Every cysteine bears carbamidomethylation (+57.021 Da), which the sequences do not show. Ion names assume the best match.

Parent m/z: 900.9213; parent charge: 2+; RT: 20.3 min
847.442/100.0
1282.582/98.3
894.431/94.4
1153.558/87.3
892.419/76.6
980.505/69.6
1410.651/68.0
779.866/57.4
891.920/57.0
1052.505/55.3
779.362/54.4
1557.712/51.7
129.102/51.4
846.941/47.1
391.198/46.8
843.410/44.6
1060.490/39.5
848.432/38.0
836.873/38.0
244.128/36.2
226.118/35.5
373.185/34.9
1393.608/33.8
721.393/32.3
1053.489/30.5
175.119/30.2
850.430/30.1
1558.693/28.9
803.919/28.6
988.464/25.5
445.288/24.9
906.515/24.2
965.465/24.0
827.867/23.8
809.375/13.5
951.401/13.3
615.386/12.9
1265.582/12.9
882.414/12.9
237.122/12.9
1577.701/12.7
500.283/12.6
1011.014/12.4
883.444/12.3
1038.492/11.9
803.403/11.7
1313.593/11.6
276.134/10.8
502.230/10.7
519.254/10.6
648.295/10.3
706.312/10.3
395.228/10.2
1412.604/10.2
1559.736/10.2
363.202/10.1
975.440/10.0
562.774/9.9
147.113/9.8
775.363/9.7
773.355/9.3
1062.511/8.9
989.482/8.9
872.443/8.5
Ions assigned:
- 129.102: y1-H2O
- 147.113: y1
- 226.118: b2-H2O
- 244.128: b2
- 276.134: FQ internal
- 363.202: a3
- 373.185: b3-H2O
- 391.198: b3
- 445.288: y4
- 502.230: b4-NH3
- 519.254: b4
- 648.295: b5
- 721.393: y6
- 779.362: y13²⁺
- 779.866: y13²⁺ isotope
- 827.867: b14²⁺
- 843.410: y14²⁺
- 850.430: y7
- 891.920: prec-H2O²⁺
- 892.419: prec-NH3²⁺
- 951.401: b8
- 965.465: y8
- 1052.505: y9
- 1153.558: y10
- 1265.582: y11-NH3
- 1282.582: y11
- 1393.608: y12-NH3
- 1410.651: y12
- 1557.712: y13
Candidate: DKFQETSDEFEAARK
Match confidence: 0.99
PTMs: none; Error: -2.5 ppm; Intensity explained: 57%; Bonds covered: 11 of 14; Organism: Homo sapiens

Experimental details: The biological source of the sample is Homo sapiens. Recorded for this sample: run type: fraction series; strain: MHCC97H; material: cells; health: hepatocellular carcinoma; method: Q Exactive, data-dependent LC-MS/MS; fraction: fraction 19. Fragmentation: HCD.